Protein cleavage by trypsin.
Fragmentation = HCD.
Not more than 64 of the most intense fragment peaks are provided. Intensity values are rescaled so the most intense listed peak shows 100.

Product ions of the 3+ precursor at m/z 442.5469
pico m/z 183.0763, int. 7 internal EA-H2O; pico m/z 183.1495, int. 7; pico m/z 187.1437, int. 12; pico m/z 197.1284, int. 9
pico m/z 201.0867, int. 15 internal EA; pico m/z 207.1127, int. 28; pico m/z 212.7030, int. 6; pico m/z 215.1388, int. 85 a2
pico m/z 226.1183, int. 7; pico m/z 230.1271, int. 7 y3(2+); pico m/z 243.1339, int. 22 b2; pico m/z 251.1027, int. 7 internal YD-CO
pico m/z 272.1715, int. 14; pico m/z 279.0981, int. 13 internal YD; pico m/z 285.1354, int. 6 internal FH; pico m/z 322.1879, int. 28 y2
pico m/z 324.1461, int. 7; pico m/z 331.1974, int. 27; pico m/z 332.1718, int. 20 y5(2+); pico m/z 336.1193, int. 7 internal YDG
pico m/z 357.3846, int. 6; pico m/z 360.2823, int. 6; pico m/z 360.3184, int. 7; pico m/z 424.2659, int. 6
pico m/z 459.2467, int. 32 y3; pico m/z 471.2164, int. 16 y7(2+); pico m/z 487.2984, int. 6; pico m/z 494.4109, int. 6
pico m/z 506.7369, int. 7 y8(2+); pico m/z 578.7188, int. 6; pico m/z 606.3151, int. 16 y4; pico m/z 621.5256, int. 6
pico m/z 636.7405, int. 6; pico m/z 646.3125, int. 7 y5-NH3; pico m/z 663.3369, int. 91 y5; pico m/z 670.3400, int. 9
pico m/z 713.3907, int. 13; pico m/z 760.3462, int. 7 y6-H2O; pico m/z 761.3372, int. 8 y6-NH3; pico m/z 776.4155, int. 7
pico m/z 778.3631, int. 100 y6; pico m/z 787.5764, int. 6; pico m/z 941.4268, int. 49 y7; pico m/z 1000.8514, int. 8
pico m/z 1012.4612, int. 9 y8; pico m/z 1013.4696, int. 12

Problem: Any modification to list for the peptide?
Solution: No, none.

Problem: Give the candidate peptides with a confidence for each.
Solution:
1. LEAAYDGFHFR, 99%

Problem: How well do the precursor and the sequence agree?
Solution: The error is -0.9 ppm relative to the theoretical m/z of 442.5473.

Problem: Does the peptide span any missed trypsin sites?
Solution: The peptide contains none.

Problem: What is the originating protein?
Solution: Methionine--tRNA ligase (metG, P59077), residues 443 to 453.

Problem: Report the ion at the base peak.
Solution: m/z 778.3631 represents y6, namely the last 6 residues (DGFHFR), charge 1+.